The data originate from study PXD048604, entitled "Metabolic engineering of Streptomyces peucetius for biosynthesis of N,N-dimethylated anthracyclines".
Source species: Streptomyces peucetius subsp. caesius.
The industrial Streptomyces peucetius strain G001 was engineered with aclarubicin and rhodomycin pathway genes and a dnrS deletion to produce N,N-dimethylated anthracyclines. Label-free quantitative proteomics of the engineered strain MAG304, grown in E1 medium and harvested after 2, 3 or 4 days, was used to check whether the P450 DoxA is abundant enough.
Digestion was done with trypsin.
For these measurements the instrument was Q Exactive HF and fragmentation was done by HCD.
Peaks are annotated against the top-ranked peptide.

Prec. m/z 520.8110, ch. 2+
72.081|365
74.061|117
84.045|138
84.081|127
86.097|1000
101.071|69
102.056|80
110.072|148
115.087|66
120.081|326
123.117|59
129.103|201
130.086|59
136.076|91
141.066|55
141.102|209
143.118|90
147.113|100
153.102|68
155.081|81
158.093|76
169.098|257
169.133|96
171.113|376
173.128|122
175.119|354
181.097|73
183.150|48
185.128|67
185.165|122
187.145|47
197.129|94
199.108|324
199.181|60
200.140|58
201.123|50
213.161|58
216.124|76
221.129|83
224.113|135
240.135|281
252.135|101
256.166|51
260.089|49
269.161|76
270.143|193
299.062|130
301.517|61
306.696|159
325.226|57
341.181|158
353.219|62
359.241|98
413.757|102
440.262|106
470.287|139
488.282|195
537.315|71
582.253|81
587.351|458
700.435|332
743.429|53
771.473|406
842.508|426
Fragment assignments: {"175.12": "y1 +R", "359.24": "y3 +AL", "488.28": "y4 +E", "587.35": "y5 +V", "700.44": "y6 +L", "771.47": "y7 +A", "842.51": "y8 +A", "470.29": "y9(2+) +P", "199.11": "b2 +TP", "270.14": "b3 +A", "341.18": "b4 +A", "158.09": "y1-NH3", "181.10": "b2-H2O", "252.14": "b3-H2O", "74.06": "a1", "171.11": "a2", "141.10": "int. PA-CO", "169.10": "int. PA", "185.13": "int. AL", "185.17": "int. LV-CO", "213.16": "int. LV", "240.14": "int. PAA", "256.17": "int. AAL", "353.22": "int. PAAL", "72.08": "Imm-V", "84.05": "Imm-E-H2O", "86.10": "Imm-L/I", "102.06": "Imm-E"}
Top candidate: TPAALVEALR
Confidence in the match: confident
Alternative assignments: nothing close
Mods: none | Elemental formula: C46H81N13O14 | Calculated monoisotopic mass: 1039.6026 Da | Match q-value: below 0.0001 | Neutral mass: 1039.607 Da | Order not shown by the fragments: A8-L9